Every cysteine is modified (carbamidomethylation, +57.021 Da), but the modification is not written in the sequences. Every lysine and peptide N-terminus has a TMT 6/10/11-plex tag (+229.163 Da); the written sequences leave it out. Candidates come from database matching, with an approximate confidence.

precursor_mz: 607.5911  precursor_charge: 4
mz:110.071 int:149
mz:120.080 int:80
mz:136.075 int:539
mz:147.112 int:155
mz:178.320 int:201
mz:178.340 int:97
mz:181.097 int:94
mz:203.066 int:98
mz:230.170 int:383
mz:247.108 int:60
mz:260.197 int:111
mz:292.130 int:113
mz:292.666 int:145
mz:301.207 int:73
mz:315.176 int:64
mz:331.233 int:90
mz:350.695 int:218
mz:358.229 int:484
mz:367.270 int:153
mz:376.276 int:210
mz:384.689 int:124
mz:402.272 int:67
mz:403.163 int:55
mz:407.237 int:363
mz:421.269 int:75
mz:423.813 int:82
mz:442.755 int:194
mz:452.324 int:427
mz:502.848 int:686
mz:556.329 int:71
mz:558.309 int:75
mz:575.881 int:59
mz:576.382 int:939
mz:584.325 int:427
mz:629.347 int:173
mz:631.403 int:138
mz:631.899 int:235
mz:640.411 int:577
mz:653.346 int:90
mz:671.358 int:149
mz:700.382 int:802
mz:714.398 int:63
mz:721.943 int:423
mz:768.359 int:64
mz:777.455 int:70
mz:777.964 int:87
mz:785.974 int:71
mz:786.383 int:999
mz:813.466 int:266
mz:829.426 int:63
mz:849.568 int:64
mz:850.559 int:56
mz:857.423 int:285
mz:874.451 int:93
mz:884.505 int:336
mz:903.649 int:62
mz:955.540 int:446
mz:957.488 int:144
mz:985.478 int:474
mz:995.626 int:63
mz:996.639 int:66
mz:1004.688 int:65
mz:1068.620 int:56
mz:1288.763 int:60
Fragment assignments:
- y1 +K, 376.276
- y2++ +K, 367.270
- y3++ +I, 423.813
- y4++ +G, 452.324
- y5 +T, 1004.688
- y5++, 502.848
- y6++ +F, 576.382
- y7++ +Q, 640.411
- y8++ +Y, 721.943
- y9++ +Q, 785.974
- b1 +A, 301.207
- b2 +G, 358.229
- b4 +PE, 584.325
- b5 +S, 671.358
- b6 +D, 786.383
- b7 +A, 857.423
- b8 +Q, 985.478
- y7-H2O++, 631.403
- y7-NH3++, 631.899
- y9-NH3++, 777.455
- b5-H2O, 653.346
- a4, 556.329
- a7, 829.426
- a8, 957.488
- int. SD, 203.066
- int. QY, 292.130
- imm F, 120.080
- imm Y, 136.075
- whole tag, 230.170
Candidates:
- AGPESDAQYQFTGIKK, 0.99
Molecular formula: C101[13C]12H178N23[15N]3O32 | Calculated monoisotopic mass: 2426.3414 Da | Intensity explained: 62% | Bonds covered: 14 of 15 | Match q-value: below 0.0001 | Protein match: ATP synthase F(0) complex subunit k, mitochondrial (ATP5MK, Q96IX5) | Position in protein: 2-17 | Measured neutral mass: 2426.335 Da

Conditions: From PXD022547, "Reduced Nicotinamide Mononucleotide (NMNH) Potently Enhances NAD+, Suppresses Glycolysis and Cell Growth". The sample analysed here came from Homo sapiens. Conditions of this sample: material: cultured cells. The proteins were cleaved with trypsin. Instrument: Orbitrap Fusion Lumos, HCD.